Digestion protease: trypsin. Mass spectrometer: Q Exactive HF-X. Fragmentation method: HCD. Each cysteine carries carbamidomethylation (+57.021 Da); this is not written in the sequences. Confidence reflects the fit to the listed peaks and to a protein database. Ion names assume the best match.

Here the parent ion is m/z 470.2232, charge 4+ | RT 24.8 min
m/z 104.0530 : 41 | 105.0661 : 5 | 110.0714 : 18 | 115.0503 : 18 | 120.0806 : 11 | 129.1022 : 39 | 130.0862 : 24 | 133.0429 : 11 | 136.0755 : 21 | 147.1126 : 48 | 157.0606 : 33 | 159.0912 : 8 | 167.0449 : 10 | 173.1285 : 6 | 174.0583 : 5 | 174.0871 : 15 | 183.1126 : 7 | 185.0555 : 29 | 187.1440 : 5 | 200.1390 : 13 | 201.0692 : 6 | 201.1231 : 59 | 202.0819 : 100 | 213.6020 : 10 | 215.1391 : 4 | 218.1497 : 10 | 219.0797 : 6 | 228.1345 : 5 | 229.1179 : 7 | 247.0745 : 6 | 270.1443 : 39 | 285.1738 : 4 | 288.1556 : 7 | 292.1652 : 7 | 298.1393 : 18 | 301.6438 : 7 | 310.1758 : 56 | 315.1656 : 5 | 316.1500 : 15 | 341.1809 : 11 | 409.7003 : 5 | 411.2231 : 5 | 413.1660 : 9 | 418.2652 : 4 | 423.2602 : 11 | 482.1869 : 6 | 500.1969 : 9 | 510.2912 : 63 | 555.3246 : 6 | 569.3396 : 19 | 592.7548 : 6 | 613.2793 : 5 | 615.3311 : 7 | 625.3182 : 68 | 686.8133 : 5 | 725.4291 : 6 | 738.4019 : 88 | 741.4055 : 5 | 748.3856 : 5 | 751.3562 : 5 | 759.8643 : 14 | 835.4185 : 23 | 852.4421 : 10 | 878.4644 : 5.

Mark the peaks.
* 147.1126 = y1+ +K
* 218.1497 = y2+ +A
* 418.2652 = y4+ +TV
* 555.3246 = y5+ +H
* 741.4055 = y6+ +W
* 878.4644 = y7+ +H
* 615.3311 = y10++ +THL
* 759.8643 = y12++ +CE
* 247.0745 = b2+ +MD
* 129.1022 = y1-H2O+
* 130.0862 = y1-NH3+
* 200.1390 = y2-H2O+
* 201.1231 = y2-NH3+
* 751.3562 = y12-NH3++
* 219.0797 = a2+
* 104.0530 = imm(M)
* 110.0714 = imm(H)
* 133.0429 = imm(C(cam))
* 159.0912 = imm(W)

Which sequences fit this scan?
  MDICETHLHWHTVAK [high, 99%]
Likely also present: SNLDSLYK/2 at m/z 470.24, with b2+ 202.0819, y2+ 310.1758, b3+ 315.1656, y3+ 423.2602, y4+ 510.2912, y5+ 625.3182, y6+ 738.4019, y7+ 852.4421